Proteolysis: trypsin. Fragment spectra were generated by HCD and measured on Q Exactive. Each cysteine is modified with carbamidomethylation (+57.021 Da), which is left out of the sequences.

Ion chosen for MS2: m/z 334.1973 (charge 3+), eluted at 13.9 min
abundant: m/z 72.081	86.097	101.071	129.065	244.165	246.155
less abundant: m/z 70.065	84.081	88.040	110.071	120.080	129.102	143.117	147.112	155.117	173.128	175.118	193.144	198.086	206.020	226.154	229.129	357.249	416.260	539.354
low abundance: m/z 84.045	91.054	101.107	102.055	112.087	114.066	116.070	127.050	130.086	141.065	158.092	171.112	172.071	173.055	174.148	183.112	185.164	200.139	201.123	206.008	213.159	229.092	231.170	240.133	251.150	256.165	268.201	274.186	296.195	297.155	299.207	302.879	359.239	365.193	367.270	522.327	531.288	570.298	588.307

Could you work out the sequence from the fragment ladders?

A precursor at m/z 334.1973 with charge 3+ means a neutral mass of 999.570 Da.

y ladder, read from the C-terminal end, beginning with water plus a proton (19.018):
y1 175.118: +156.100 = R
y2 246.155: +71.037 = A
y3 359.239: +113.084 = L/I
y4 416.260: +57.021 = G
y5 531.288: +115.028 = D
y6 588.307: +57.019 = G
Delta (MH+ - last y): 412.27 = an open gap

Combined: [412.27 Da]GDGLAR. These steps give only the mass of each gap. Read L as L or I.

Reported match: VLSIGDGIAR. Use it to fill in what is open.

412.27 Da is VLSI, whose residues add up to 412.269.
The peptide's calculated mass is 999.571 Da.

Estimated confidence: near certain
Peak labels:
72.081,V immonium
86.097,L/I immonium
88.040,D immonium
112.087,R-NH3 immonium
158.092,y1-NH3
175.118,y1
185.164,a2
213.159,b2
229.129,y2-NH3
246.155,y2
359.239,y3
416.260,y4
531.288,y5
570.298,y6-H2O
588.307,y6